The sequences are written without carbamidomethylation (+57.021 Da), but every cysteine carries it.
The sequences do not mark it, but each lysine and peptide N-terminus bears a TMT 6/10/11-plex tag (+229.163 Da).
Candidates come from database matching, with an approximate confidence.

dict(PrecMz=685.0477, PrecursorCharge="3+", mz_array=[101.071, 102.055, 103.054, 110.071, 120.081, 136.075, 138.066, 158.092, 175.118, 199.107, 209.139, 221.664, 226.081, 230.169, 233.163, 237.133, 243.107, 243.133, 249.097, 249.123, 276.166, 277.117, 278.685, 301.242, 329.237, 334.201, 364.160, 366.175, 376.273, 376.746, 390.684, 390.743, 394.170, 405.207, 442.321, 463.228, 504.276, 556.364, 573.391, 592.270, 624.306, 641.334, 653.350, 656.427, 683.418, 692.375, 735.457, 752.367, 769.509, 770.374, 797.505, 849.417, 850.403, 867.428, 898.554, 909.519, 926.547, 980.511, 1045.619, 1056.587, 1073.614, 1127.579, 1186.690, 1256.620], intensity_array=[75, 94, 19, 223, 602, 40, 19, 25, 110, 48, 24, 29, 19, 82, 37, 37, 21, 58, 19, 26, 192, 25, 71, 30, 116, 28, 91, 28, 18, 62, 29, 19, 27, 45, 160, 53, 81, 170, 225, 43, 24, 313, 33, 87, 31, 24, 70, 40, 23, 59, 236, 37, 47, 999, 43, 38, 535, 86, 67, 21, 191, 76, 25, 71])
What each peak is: 175.118 (y1 +R) | 276.166 (y2 +T) | 405.207 (y3 +E) | 504.276 (y4 +V) | 641.334 (y5 +H) | 770.374 (y6 +E) | 867.428 (y7 +P) | 980.511 (y8 +I) | 1127.579 (y9 +F) | 1256.620 (y10 +E) | 329.237 (b1 +V) | 442.321 (b2 +L) | 556.364 (b3 +N) | 797.505 (b5 +QL) | 926.547 (b6 +E) | 1073.614 (b7 +F) | 1186.690 (b8 +I) | 158.092 (y1-NH3) | 624.306 (y5-NH3) | 752.367 (y6-H2O) | 849.417 (y7-H2O) | 850.403 (y7-NH3) | 909.519 (b6-NH3) | 1056.587 (b7-NH3) | 301.242 (a1) | 769.509 (a5) | 898.554 (a6) | 1045.619 (a7) | 209.139 (int(HV-CO)) | 237.133 (int(HV)) | 243.107 (int(NQ)) | 243.133 (int(LE)) | 249.123 (int(EF-CO)) | 277.117 (int(EF)) | 364.160 (int(PEH)) | 366.175 (int(EHV)) | 463.228 (int(PEHV)) | 592.270 (int(PEHVE)) | 101.071 (Q immonium) | 102.055 (E immonium) | 110.071 (H immonium) | 120.081 (F immonium) | 230.169 (intact tag)
Candidate: VLNQLEFIPEHVETR (prob. 0.99)
PTMs: only the fixed ones | Calculated mass: 2052.1207 Da | Source protein: C2 domain-containing protein (NEMVEDRAFT_v1g98802, A7RZG6) | Residues: 1542-1556 | Termini: one end was not made by the enzyme | Residues the ladder does not order: Q4-L5

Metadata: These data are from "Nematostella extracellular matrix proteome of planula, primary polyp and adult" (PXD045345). Derived from Nematostella vectensis. Sample conditions: material: decellularized mesoglea (extracellular matrix). Proteolysis was carried out with trypsin. Spectrometer: Q Exactive.